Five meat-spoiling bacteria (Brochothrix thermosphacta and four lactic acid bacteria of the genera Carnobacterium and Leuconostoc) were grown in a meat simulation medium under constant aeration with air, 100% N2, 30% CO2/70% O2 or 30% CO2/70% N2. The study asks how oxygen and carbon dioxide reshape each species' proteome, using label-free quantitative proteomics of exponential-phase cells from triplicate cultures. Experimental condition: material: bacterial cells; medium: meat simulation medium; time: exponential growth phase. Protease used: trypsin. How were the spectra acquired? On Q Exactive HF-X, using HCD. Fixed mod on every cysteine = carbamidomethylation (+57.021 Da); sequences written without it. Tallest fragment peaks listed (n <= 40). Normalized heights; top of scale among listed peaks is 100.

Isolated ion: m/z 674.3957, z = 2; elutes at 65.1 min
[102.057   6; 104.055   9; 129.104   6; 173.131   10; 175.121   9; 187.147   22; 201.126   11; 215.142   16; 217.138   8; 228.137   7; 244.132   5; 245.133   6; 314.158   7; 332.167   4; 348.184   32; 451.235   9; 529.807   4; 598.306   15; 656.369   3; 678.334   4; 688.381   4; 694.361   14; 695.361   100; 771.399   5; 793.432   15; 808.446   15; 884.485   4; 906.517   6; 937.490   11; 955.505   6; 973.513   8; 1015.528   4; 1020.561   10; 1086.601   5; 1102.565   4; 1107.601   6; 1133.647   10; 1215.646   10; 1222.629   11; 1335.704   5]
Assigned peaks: 102.057 immonium E, 175.121 y1, 187.147 a2, 215.142 b2, 694.361 y6, 793.432 y7, 906.517 y8, 1020.561 y9, 1133.647 y10
Potential peptides:
#1 TILNLVTEAFAR (0.99)
Mass error: +15.6 ppm | Intensity explained: 24% | Residues the ladder does not order: T1-I2, T7-A11